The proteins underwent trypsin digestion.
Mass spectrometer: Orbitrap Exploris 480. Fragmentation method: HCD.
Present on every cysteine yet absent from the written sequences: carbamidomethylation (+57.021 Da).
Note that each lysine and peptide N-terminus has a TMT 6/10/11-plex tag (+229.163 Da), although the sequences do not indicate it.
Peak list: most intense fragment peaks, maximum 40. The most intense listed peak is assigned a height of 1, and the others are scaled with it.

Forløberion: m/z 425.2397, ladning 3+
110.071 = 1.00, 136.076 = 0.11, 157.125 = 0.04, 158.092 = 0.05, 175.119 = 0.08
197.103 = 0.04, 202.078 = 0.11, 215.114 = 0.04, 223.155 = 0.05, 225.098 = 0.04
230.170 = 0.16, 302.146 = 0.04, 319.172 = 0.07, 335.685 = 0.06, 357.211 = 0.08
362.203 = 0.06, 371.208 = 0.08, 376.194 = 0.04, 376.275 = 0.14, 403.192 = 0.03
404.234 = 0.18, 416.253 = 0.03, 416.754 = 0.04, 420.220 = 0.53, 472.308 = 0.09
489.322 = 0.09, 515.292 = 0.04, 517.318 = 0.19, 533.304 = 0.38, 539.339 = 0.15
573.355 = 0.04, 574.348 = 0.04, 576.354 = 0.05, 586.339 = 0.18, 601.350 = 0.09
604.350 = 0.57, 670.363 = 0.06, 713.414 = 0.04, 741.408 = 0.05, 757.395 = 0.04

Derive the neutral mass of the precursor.
1272.697 Da, i.e. (m/z − 1.00728) × 3.

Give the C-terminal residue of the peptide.
Arginine [R].

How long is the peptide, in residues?
10 residues.

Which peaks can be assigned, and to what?
y1 +R at 175.119 | y3 +SG at 319.172 | y4 +T at 420.220 | y5 +I at 533.304 | y6 +H at 670.363 | y6^2 at 335.685 | y7 +S at 757.395 | b2 +SS at 404.234 | b3 +I at 517.318 | b4 +S at 604.350 | b5 +H at 741.408 | b5^2 at 371.208 | y1-NH3 at 158.092 | y2-NH3 at 215.114 | y3-NH3 at 302.146 | y4-NH3 at 403.192 | y5-H2O at 515.292 | b4-H2O at 586.339 | b5-H2O^2 at 362.203 | a3 at 489.322 | a4 at 576.354 | a5 at 713.414 | int SH-CO at 197.103 | int SH at 225.098 | immonium H at 110.071 | cleaved tag at 230.170

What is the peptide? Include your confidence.
SSISHITSGR [0.99]